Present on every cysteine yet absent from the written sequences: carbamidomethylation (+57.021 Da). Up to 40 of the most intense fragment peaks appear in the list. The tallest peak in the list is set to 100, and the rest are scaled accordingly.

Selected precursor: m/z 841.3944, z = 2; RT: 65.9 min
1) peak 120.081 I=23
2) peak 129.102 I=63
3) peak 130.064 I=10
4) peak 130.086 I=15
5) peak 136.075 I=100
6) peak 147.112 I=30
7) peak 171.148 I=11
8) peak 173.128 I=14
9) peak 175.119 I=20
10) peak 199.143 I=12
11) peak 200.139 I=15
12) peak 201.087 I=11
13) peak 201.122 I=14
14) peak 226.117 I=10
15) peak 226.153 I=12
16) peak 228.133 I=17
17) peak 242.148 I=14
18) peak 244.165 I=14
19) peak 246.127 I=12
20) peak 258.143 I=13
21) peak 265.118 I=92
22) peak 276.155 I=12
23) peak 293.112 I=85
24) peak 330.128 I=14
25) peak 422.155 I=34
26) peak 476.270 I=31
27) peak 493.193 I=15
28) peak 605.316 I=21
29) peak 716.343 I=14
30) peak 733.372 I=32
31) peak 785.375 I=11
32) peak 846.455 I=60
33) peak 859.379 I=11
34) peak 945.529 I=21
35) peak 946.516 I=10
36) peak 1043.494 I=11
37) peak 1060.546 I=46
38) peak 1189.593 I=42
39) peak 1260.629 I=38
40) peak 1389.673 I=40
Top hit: YEEAEDVLQESLEK
Certainty: very high, 99%
Close rivals: n/a
PTMs: none
Calculated monoisotopic mass: 1680.7730 Da
Precursor error: +0.7 ppm
Matched intensity: 81%
From protein: Coatomer subunit epsilon (100113719, A0A7M7LJG4)
Measured neutral mass: 1680.774 Da
Order taken from the database: Y1-E2, S11-L12
What each peak is:
- imm(Y), 136.075
- a(2), 265.118
- b(2), 293.112
- y(1)-H2O, 129.102
- y(7), 846.455
- y(9), 1060.546
- y(10), 1189.593
- y(12), 1389.673
- y(11), 1260.629
- b(3), 422.155
- y(6), 733.372
- y(4), 476.270
- y(1), 147.112
- y(8), 945.529
- y(5), 605.316
- b(4), 493.193
- y(1)-NH3, 130.086
- internal EEA, 330.128
- internal LQ, 242.148
- internal SL, 201.122
- y(6)-NH3, 716.343
- internal SL-CO, 173.128
- y(2)-H2O, 258.143
- y(2), 276.155
- internal EA, 201.087

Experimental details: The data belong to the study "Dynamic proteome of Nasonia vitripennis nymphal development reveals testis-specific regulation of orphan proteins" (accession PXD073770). The sample derives from Nasonia vitripennis. Peptides were produced with trypsin as the protease. MS/MS acquired on Q Exactive HF.